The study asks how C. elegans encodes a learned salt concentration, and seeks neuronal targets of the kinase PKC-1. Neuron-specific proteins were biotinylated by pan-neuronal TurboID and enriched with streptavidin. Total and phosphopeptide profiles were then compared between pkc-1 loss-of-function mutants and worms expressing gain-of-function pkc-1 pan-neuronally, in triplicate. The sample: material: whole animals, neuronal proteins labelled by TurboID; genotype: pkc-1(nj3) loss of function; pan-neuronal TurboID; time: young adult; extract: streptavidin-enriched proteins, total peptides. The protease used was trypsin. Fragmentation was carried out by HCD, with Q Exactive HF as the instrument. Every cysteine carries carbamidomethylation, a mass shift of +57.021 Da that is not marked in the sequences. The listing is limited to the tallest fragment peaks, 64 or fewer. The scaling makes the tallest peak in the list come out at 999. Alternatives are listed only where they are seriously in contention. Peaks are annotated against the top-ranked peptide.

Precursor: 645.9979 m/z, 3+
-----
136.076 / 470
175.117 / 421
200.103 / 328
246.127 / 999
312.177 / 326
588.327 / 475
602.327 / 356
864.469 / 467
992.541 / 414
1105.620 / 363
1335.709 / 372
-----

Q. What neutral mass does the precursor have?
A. The value is 1934.972 Da, the product of (m/z − 1.00728) and 3.

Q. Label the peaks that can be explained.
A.
y1 +R 175.117
y2 +H 312.177
y4 +YI 588.327
y6 +YL 864.469
y7 +Q 992.541
y8 +I 1105.620
y10 +TE 1335.709
b2 +AQ 200.103
immonium Y 136.076

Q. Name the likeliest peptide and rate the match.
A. AQCIQTEIQYLYIHR (confidence 99%)